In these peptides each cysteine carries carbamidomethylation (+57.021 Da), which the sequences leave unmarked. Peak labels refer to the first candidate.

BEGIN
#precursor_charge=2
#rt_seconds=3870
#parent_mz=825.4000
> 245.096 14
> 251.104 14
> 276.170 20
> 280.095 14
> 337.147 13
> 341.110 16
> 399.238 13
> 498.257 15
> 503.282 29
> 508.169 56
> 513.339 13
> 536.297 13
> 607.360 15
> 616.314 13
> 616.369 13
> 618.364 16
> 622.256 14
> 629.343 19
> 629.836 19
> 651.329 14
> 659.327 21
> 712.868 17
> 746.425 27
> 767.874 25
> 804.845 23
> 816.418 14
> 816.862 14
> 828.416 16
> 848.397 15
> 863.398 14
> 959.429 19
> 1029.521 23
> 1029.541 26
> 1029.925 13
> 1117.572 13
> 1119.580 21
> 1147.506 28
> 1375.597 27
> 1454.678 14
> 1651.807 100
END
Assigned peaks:
y4 503.282
y5 616.369
y8 1029.541
y12^2 767.874
b4 508.169
b9 1147.506
b11 1375.597
a2 251.104
Candidates, best first:
1. DYNDIHFELIDQK | 0.90
Modifications: none
Elemental formula: C74H108N18O25
Mass error: +7.4 ppm
Intensity explained: 27%
Bond coverage: 6 of 12
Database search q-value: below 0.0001

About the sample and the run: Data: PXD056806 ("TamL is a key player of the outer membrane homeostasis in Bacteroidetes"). Origin (species): Flavobacterium johnsoniae. Sample conditions: medium: CYE medium. Digest: trypsin. Acquisition instrument: timsTOF Pro.